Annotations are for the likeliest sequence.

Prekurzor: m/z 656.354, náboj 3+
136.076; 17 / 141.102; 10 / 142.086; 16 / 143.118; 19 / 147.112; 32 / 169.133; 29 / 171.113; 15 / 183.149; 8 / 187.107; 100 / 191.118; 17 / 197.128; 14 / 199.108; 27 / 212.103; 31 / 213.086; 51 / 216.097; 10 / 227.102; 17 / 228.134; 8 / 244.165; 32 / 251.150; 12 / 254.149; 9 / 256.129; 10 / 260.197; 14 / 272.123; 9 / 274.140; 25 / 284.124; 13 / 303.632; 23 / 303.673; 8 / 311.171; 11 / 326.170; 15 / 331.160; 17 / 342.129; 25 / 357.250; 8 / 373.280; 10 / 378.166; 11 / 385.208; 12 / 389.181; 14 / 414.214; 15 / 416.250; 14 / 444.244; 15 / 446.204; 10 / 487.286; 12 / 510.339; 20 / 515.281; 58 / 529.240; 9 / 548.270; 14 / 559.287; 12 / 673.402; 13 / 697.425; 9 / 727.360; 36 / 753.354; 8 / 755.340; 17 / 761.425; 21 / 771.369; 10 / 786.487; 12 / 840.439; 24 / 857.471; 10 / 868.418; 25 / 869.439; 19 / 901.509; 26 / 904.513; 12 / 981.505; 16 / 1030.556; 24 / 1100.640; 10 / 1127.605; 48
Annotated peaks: immonium Y = 136.076 | y1 = 147.112 | b2-H2O = 256.129 | y2 = 260.197 | b2 = 274.140 | internal-APD = 284.124 | internal-PDL = 326.170 | b3 = 331.160 | internal-PED = 342.129 | y3 = 373.280 | internal-LYH = 414.214 | a4 = 416.250 | b4 = 444.244 | a5 = 487.286 | y4 = 510.339 | b5 = 515.281 | internal-DLYH = 529.240 | y5 = 673.402 | b7 = 727.360 | y6 = 786.487 | b8 = 840.439 | y7 = 901.509 | y8 = 1030.556 | y9 = 1127.605
Match: SK[+58.0055]GLAPDLPEDLYHLIK, 75%; or other, 25%

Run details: The study's record names Caenorhabditis elegans and Homo sapiens. Protease: trypsin. Setup: Q Exactive HF, HCD.